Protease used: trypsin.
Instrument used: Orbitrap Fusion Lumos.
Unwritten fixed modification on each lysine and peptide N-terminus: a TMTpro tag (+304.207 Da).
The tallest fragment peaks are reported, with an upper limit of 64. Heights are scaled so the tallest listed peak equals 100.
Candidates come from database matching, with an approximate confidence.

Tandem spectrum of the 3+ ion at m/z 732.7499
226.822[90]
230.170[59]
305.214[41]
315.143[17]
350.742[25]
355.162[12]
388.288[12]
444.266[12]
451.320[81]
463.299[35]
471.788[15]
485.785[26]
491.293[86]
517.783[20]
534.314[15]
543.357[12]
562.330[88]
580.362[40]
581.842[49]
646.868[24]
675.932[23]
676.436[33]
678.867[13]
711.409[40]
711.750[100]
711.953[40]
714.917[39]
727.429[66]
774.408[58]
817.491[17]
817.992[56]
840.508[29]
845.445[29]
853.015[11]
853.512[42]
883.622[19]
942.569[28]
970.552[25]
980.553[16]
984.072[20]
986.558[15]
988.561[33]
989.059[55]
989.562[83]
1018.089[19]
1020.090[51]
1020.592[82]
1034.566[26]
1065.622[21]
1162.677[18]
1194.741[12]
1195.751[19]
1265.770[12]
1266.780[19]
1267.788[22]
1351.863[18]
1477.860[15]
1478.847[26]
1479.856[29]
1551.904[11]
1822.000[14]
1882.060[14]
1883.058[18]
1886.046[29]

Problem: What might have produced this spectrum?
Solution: RVPETM[Oxidation]PPQLFEK (confidence 0.99)

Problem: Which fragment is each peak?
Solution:
y1 451.320
y2 580.362
y3 727.429
y4 840.508
y6 1065.622
y7 1162.677
y7 2+ 581.842
b5 2+ 444.266
b6 1034.566
b6 2+ 517.783
b9 2+ 678.867
b2-NH3 543.357
tag ion 305.214